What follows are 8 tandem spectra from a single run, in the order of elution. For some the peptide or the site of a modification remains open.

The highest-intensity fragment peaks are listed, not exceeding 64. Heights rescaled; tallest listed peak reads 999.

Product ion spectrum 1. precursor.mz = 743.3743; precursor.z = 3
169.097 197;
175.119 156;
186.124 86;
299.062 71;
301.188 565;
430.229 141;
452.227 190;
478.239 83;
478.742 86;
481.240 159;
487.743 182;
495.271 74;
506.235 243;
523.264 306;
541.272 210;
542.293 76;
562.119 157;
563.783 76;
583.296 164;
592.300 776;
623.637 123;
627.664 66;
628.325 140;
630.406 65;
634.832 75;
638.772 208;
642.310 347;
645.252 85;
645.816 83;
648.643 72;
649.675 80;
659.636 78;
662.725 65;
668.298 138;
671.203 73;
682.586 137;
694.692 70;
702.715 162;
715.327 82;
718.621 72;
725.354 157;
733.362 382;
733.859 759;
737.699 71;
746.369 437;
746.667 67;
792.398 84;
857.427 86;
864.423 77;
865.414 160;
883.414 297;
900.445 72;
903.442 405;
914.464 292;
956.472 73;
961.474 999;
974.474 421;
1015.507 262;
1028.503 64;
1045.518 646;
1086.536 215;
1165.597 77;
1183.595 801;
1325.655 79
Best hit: ELSEASKQTANVLSGAC(cam)GLHR (weak)
Neutral mass: 2227.101 Da
Fragment annotation: 175.119 y1, 642.310 y5, 1183.595 y11, 592.300 y11 2+, 974.474 b9, 487.743 b9 2+, 1045.518 b10, 523.264 b10 2+, 1165.597 y11-H2O, 583.296 y11-H2O 2+, 733.362 y14-H2O 2+, 733.859 y14-NH3 2+, 956.472 b9-H2O, 478.742 b9-H2O 2+, 1028.503 b10-NH3, 865.414 b17-NH3 2+, 737.699 p-NH3 3+

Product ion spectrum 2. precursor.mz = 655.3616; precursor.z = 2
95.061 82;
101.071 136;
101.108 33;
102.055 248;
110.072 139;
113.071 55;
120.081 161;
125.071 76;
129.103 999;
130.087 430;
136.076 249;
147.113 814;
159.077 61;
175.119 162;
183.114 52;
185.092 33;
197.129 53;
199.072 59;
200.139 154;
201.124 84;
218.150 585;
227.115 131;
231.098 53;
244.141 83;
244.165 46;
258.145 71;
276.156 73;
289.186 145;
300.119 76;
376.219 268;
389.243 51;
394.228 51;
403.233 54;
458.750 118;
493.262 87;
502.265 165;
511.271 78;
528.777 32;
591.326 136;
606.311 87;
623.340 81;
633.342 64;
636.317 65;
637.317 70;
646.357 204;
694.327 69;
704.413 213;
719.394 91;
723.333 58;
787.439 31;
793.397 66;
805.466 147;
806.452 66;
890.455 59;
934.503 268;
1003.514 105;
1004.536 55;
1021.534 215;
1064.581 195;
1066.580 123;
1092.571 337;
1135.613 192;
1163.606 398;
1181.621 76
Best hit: SRFTVLTESAAK (very strong)
Calculated mass: 1308.7038 Da; Neutral mass: 1308.709 Da
Fragment annotation: 147.113 y1, 218.150 y2, 289.186 y3, 376.219 y4, 606.311 y6, 719.394 y7, 1066.580 y10, 244.141 b2, 591.326 b5, 704.413 b6, 805.466 b7, 403.233 b7 2+, 934.503 b8, 1021.534 b9, 511.271 b9 2+, 1092.571 b10, 1163.606 b11, 129.103 y1-H2O, 130.087 y1-NH3, 200.139 y2-H2O, 201.124 y2-NH3, 227.115 b2-NH3, 394.228 b7-H2O 2+, 458.750 b8-H2O 2+, 1003.514 b9-H2O, 502.265 b9-H2O 2+, 1064.581 a10, 1135.613 a11, 646.357 p-H2O 2+, 159.077 internal SA, 231.098 internal TE, 101.108 immonium K, 102.055 immonium E, 120.081 immonium F

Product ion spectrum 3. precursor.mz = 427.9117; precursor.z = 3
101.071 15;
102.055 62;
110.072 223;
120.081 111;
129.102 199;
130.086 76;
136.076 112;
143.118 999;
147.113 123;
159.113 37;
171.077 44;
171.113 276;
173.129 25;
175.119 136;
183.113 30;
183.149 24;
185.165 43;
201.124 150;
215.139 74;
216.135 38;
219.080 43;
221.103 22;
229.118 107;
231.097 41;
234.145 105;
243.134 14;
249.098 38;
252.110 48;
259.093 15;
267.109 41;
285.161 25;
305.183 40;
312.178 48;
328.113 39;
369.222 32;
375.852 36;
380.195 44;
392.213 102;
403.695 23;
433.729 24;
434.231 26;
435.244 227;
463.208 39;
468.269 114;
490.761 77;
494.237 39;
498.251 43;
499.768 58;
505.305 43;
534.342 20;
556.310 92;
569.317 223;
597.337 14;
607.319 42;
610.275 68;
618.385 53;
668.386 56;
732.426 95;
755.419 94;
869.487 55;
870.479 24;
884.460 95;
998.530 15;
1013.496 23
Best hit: AVIEHNLLSASK (very strong)
Calculated mass: 1280.7089 Da; Neutral mass: 1280.713 Da
Fragment annotation: 147.113 y1, 234.145 y2, 305.183 y3, 392.213 y4, 618.385 y6, 732.426 y7, 869.487 y8, 435.244 y8 2+, 998.530 y9, 499.768 y9 2+, 556.310 y10 2+, 171.113 b2, 129.102 y1-H2O, 130.086 y1-NH3, 216.135 y2-H2O, 490.761 y9-H2O 2+, 597.337 y11-NH3 2+, 143.118 a2, 173.129 internal LS-CO, 183.113 internal LS-H2O, 201.124 internal LS, 215.139 internal IE-CO, 243.134 internal IE, 249.098 internal EH-H2O, 252.110 internal HN, 267.109 internal EH, 380.195 internal IEH, 494.237 internal IEHN, 102.055 immonium E, 110.072 immonium H
Likely co-fragmented peptide: GIVEESVTGVHR [z=3] - 175.119 y1, 312.178 y2, 468.269 y4, 569.317 y5, 668.386 y6, 755.419 y7, 884.460 y8, 1013.496 y9

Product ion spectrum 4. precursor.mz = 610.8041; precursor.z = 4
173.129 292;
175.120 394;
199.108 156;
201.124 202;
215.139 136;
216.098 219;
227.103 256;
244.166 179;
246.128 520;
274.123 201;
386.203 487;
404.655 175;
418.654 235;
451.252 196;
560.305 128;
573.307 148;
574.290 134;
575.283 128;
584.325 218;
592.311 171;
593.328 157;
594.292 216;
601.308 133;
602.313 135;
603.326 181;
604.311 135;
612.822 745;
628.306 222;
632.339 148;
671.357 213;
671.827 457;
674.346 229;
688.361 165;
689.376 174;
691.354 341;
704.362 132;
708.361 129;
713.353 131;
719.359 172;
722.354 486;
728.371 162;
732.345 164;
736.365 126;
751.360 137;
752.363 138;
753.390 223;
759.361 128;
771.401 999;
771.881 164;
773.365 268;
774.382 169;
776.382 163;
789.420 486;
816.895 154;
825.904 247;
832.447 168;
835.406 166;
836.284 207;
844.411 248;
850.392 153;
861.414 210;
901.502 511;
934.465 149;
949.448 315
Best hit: TGENKGWSGPKPGFPEPTNNTPK (strong)
Calculated mass: 2439.1819 Da; Neutral mass: 2439.187 Da
Fragment annotation: 244.166 y2, 573.307 y5, 674.346 y6, 771.401 y7, 386.203 y7 2+, 773.365 b7, 722.354 b14 2+, 835.406 b16 2+, 934.465 b18 2+, 753.390 y7-H2O, 825.904 y16-NH3 2+, 713.353 b14-H2O 2+

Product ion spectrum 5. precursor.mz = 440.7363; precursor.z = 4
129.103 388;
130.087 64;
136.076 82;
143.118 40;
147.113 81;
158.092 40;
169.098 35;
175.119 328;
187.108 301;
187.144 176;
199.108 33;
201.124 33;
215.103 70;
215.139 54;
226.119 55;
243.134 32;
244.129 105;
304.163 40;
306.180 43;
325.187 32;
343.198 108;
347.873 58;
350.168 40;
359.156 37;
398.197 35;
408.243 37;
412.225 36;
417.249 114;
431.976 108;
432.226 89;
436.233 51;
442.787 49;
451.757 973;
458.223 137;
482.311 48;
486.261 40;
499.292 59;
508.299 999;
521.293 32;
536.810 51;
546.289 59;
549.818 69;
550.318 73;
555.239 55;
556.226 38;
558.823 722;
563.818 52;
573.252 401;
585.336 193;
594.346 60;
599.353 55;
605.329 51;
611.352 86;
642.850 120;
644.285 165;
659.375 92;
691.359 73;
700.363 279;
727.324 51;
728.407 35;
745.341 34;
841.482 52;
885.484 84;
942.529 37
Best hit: KDVDDATLSRLELER (very strong)
Calculated mass: 1758.9112 Da; Neutral mass: 1758.916 Da
Fragment annotation: 175.119 y1, 304.163 y2, 417.249 y3, 546.289 y4, 659.375 y5, 408.243 y6 2+, 451.757 y7 2+, 508.299 y8 2+, 558.823 y9 2+, 594.346 y10 2+, 244.129 b2, 343.198 b3, 458.223 b4, 573.252 b5, 644.285 b6, 745.341 b7, 486.261 b13 3+, 158.092 y1-NH3, 885.484 y7-NH3, 499.292 y8-H2O 2+, 549.818 y9-H2O 2+, 550.318 y9-NH3 2+, 585.336 y10-H2O 2+, 642.850 y11-H2O 2+, 700.363 y12-H2O 2+, 226.119 b2-H2O, 325.187 b3-H2O, 555.239 b5-H2O, 556.226 b5-NH3, 727.324 b7-H2O, 436.233 p-H2O 4+, 187.108 internal DV-CO, 187.144 internal TL-CO, 201.124 internal LS, 215.103 internal DV, 215.139 internal TL, 243.134 internal LE

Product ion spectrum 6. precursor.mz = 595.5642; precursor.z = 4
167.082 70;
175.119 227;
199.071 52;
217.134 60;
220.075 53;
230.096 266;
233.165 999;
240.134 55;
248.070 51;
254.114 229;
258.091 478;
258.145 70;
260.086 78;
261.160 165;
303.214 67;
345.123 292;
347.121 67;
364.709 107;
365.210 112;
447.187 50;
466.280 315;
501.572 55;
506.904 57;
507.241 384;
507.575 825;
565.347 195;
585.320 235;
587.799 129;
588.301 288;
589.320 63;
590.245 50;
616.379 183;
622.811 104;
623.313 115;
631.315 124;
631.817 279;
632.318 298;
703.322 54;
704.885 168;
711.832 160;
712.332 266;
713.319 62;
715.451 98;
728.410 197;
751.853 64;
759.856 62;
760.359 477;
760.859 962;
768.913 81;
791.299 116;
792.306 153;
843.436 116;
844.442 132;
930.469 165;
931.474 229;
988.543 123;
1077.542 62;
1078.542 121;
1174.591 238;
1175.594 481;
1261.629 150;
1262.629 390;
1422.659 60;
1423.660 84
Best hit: TNEKEQLQGLNDRFAVFIEK (weak)
Neutral mass: 2378.228 Da
Fragment annotation: 704.885 y12 2+, 768.913 y13 2+, 843.436 b7, 258.145 y2-H2O, 199.071 b2-NH3, 712.332 b6-H2O, 713.319 b6-NH3

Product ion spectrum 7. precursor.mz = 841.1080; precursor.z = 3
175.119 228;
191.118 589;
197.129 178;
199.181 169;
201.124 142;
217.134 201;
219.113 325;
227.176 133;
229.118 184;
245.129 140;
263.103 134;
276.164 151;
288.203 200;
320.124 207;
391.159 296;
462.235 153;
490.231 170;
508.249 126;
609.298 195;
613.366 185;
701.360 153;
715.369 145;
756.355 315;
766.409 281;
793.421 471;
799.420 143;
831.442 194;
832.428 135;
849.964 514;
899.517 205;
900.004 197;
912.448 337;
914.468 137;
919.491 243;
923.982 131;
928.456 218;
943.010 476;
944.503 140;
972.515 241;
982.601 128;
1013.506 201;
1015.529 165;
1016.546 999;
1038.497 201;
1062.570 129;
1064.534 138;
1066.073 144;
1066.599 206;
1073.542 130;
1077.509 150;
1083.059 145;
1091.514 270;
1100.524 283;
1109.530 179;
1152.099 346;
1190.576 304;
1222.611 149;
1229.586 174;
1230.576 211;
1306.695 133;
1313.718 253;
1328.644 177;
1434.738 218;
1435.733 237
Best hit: AFGDVFSVIGVREPQPAASEAFVK (strong)
Calculated mass: 2520.3013 Da; Neutral mass: 2520.302 Da
Fragment annotation: 197.129 y3 2+, 919.491 y9, 715.369 y13 2+, 793.421 y15 2+, 849.964 y16 2+, 943.010 y18 2+, 1016.546 y19 2+, 1066.073 y20 2+, 1152.099 y22 2+, 219.113 b2, 391.159 b4, 490.231 b5, 191.118 a2, 462.235 a5, 320.124 internal FGD

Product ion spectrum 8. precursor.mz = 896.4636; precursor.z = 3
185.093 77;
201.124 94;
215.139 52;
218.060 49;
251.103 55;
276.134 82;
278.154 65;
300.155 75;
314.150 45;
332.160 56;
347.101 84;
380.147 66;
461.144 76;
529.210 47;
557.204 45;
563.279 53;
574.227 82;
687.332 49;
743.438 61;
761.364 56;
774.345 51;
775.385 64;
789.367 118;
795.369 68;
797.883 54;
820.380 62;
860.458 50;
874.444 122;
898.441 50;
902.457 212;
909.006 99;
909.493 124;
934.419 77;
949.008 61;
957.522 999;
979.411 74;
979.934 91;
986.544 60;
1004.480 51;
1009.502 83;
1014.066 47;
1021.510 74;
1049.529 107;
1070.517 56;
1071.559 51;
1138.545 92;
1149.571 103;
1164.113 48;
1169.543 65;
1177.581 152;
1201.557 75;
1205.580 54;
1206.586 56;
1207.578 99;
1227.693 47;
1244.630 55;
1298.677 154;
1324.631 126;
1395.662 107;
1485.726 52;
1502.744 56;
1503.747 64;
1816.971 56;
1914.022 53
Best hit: TVC(cam)GENLPPLTYDQLKDLNLLDR (strong)
Calculated mass: 2686.3636 Da; Neutral mass: 2686.369 Da
Fragment annotation: 743.438 y6, 986.544 y8, 1227.693 y10, 860.458 y14 2+, 1816.971 y15, 909.006 y15 2+, 1914.022 y16, 957.522 y16 2+, 1014.066 y17 2+, 1164.113 y20 2+, 201.124 b2, 774.345 b7, 949.008 y16-NH3 2+, 529.210 b5-H2O, 347.101 internal C(cam)GE, 380.147 internal TYD, 461.144 internal C(cam)GEN, 687.332 internal PPLTYD

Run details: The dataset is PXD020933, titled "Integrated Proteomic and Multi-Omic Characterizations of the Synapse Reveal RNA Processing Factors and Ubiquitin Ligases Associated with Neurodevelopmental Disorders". Organisms in this study: Homo sapiens and Mus musculus. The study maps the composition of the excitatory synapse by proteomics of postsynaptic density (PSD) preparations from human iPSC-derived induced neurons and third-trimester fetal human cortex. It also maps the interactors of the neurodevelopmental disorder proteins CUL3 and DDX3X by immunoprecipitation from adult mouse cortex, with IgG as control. Conditions of this sample: strain: hiPSC-derived induced neurons; material: induced neurons; time: 3 weeks; extract: postsynaptic density fraction. Proteins were subjected to digestion with trypsin. Instrument: Q Exactive (fragmentation by HCD).